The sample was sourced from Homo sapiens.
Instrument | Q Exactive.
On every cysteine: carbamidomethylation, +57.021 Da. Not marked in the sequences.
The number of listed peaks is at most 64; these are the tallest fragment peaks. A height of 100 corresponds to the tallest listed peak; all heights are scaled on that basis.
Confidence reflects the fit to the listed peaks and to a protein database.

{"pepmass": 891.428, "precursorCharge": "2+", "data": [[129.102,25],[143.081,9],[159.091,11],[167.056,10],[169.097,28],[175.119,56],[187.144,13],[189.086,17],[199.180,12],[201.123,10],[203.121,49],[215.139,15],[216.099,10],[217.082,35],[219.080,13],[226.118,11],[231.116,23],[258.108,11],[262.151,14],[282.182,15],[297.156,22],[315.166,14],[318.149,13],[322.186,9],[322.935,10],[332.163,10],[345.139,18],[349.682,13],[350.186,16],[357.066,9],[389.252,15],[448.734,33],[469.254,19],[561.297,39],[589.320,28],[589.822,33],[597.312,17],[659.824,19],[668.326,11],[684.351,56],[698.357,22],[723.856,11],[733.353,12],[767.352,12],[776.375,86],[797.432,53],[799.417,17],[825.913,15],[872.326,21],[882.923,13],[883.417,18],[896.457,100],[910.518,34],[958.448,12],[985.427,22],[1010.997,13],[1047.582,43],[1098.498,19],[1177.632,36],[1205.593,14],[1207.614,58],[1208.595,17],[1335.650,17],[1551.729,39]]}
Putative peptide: MVSEQCHLLSQFFR (99%)
PTMs: only the fixed ones | Formula: C78H120N22O22S2 | Calculated mass: 1780.8389 Da | Protein: tRNA (32-2'-O)-methyltransferase regulator THADA (THADA, Q6YHU6) | Order not fixed by the main ion series: none
Ions assigned:
m/z 776.375: y12^2
m/z 1207.614: y9
m/z 175.119: y1
m/z 684.351: y5
m/z 797.432: y6
m/z 203.121: a2
m/z 1047.582: y8
m/z 1551.729: y12
m/z 217.082: int SE
m/z 910.518: y7
m/z 231.116: b2
m/z 985.427: b8
m/z 872.326: b7
m/z 659.824: y10-NH3^2
m/z 469.254: y3
m/z 1098.498: b9
m/z 883.417: precursor-NH3^2 isotope
m/z 345.139: int SEQ
m/z 597.312: y4
m/z 1335.650: y10
m/z 189.086: int SE-CO
m/z 825.913: y13^2
m/z 882.923: precursor-NH3^2
m/z 318.149: b3
m/z 767.352: y12-H2O^2
m/z 723.856: y11-H2O^2
m/z 258.108: int EQ
m/z 668.326: y10^2
m/z 201.123: int LS
m/z 216.099: int SQ
m/z 322.186: y2